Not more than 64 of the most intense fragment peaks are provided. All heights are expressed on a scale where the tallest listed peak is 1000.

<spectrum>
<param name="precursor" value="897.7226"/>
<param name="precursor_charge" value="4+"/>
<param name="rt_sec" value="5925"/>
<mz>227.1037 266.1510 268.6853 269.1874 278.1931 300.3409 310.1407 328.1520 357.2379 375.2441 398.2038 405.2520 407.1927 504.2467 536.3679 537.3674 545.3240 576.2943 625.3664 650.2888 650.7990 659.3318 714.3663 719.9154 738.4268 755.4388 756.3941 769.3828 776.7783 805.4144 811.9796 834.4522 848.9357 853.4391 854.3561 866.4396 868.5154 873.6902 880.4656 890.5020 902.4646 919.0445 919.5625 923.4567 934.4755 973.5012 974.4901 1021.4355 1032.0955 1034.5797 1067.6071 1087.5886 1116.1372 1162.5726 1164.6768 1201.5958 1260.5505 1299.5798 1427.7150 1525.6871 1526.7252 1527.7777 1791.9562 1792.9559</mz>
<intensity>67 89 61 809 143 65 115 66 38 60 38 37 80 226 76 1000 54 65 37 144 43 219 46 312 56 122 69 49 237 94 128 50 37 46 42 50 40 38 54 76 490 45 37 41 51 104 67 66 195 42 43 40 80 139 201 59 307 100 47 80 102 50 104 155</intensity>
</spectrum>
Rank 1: K[Label:2H(4)]QDAET[Phospho]PPPPDPPAPETLLAPPPLPSTPDPPR[Label:13C(6)]R[Label:13C(6)] - 90%
Precursor error: +5.6 ppm
Share of listed intensity explained: 62%
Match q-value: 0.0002
Protein: Proline and serine-rich protein 2 (PROSER2, Q86WR7)
Organism: Homo sapiens
Precursor neutral mass: 3586.861 Da
Peak assignments: internal-PE = 227.1037; internal-PPA = 266.1510; y4²⁺ = 269.1874; internal-PPD = 310.1407; internal-PET = 328.1520; internal-PPR[Label:13C(6)] = 357.2379; internal-PPPL = 405.2520; internal-PPPD = 407.1927; internal-PPPPD = 504.2467; y4 = 537.3674; b5 = 576.2943; b6-H3PO4 = 659.3318; b14-H3PO4²⁺ = 714.3663; y13²⁺ = 719.9154; y14²⁺ = 755.4388; y22³⁺ = 776.7783; y15²⁺ = 811.9796; b8-H3PO4 = 853.4391; b7 = 854.3561; y16²⁺ = 868.5154; y17²⁺ = 919.0445; b18-H3PO4²⁺ = 934.4755; y19²⁺ = 1032.0955; y9 = 1034.5797; y20²⁺ = 1067.6071; y21²⁺ = 1116.1372; b11-H3PO4 = 1162.5726; b11 = 1260.5505; b14-H3PO4 = 1427.7150; b14 = 1525.6871

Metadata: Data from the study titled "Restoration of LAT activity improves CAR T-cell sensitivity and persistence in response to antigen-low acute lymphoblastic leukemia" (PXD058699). The sample comes from Homo sapiens. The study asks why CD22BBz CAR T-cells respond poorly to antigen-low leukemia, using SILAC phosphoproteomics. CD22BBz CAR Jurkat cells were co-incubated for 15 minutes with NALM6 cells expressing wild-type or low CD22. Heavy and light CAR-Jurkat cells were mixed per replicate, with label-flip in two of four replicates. Peptides were produced with trypsin as the protease. The instrument in this experiment was Q Exactive HF-X; ions were fragmented by HCD.